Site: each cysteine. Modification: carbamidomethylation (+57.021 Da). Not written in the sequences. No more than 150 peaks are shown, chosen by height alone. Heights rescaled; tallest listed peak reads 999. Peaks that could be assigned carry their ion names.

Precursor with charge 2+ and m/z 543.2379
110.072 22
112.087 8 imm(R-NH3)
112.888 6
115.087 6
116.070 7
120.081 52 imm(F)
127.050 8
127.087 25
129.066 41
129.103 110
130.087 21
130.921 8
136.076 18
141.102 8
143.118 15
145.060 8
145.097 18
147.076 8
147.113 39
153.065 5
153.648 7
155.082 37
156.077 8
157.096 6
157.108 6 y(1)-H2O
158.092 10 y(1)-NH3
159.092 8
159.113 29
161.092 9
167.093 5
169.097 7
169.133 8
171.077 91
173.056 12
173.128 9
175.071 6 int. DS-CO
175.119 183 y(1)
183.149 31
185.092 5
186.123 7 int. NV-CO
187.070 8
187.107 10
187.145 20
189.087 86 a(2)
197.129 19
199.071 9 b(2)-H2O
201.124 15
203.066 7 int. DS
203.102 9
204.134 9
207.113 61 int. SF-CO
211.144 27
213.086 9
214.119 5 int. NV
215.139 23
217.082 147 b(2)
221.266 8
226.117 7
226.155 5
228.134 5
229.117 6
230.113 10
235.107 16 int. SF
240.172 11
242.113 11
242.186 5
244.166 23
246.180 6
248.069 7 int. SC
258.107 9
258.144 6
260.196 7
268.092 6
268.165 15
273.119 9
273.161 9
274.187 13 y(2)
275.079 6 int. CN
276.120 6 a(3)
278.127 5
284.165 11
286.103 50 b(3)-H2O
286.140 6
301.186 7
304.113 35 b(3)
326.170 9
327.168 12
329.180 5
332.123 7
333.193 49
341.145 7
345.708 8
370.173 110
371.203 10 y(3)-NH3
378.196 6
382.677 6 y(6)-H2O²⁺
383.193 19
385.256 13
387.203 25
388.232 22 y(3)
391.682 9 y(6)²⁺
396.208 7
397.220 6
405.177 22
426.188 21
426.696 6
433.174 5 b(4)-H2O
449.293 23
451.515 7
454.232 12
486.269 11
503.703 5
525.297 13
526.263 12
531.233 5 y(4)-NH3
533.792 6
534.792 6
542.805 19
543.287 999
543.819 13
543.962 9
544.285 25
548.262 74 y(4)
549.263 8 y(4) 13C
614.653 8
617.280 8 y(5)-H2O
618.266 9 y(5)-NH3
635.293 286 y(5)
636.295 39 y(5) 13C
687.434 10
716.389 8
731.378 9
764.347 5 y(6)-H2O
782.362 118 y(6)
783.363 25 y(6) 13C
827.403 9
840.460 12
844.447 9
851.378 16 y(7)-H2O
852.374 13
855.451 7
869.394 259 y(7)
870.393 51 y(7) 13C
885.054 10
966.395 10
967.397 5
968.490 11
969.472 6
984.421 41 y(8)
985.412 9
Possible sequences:
#1 TDSFSCNVR	99%
Elemental formula: C43H68N14O17S
Mass error: +0.5 ppm
Intensity explained: 40%
Bonds covered: 8 of 8
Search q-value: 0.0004

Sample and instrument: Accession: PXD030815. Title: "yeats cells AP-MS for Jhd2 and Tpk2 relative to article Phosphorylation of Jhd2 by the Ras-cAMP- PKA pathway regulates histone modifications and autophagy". The sample under study is from Saccharomyces cerevisiae. The sample: material: affinity-purified protein complexes from cell lysate; medium: YPD rich medium; time: grown to OD600 1.0; extract: anti-FLAG or IgG bead affinity purification, on-bead trypsin digest. The peptides result from digestion with trypsin. Data were collected with HCD fragmentation on Q Exactive HF.